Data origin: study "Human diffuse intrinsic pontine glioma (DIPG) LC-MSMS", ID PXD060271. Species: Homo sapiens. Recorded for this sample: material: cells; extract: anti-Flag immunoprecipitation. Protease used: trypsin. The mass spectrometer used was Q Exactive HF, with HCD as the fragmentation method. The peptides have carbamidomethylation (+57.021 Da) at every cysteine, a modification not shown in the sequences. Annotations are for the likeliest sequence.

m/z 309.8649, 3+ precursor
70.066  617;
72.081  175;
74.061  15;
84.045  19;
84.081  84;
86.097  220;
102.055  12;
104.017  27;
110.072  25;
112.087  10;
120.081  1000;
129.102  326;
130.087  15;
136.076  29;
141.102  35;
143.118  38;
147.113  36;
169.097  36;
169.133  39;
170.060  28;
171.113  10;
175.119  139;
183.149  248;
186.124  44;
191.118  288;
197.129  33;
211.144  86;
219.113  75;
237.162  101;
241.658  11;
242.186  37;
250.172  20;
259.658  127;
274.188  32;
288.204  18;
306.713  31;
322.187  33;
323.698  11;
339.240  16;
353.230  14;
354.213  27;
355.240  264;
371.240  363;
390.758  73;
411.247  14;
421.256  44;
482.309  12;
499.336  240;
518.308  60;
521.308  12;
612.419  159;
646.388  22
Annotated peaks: {"175.119": "y_1 +R", "274.188": "y_2 +V", "371.240": "y_3 +P", "186.124": "y_3 2+", "499.336": "y_4 +K", "250.172": "y_4 2+", "612.419": "y_5 +L", "306.713": "y_5 2+", "355.240": "y_6 2+ +P", "237.162": "y_6 3+", "390.758": "y_7 2+ +A", "219.113": "b_2 +FA", "353.230": "y_3-H2O", "354.213": "y_3-NH3", "482.309": "y_4-NH3", "241.658": "y_4-NH3 2+", "191.118": "a_2", "141.102": "AP-CO internal", "169.097": "AP internal", "169.133": "PV-CO internal", "183.149": "PL-CO internal", "197.129": "PV internal", "211.144": "PL internal", "242.186": "LK internal", "339.240": "PLK internal", "70.066": "immonium P", "72.081": "immonium V", "84.081": "immonium K-NH3", "86.097": "immonium L/I", "112.087": "immonium R-NH3", "120.081": "immonium F"}
Proposed sequence: FAPLKPVR (confidence 99%)
Modifications: none
Molecular formula: C45H74N12O9
Monoisotopic mass: 926.5702 Da
Matched intensity: 83%
Protein: G-rich sequence factor 1 (GRSF1, Q12849)
Residues: 421-428
Organism: Homo sapiens